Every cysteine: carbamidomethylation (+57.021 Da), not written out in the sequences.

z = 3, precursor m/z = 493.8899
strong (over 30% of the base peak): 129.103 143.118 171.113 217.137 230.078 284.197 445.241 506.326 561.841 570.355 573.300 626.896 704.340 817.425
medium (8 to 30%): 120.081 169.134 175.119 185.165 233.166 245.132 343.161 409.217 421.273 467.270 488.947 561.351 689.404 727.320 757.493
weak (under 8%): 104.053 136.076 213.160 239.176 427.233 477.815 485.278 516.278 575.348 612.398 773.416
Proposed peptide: CQAEAEMDEIRK
Confidence: weak
Other possibilities: EDSERDNTEEKK [very weak]
Another sequence also explains some of the peaks.
Measured neutral mass: 1478.648 Da
Fragment annotation under the best match: 129.10 y1-H2O | 104.05 immonium M
Probably mixed in: AVIMGAPGSGK [z=2] - 171.11 b2 | 284.20 b3 | 445.24 y5 | 516.28 y6 | 573.30 y7 | 704.34 y8 | 817.43 y9

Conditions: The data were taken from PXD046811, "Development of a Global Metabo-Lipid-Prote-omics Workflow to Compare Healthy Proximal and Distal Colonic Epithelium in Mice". The sample comes from Mus musculus. Experimental condition: genotype: wild type; health: healthy. Digest: trypsin. Setup: Q Exactive HF-X, HCD.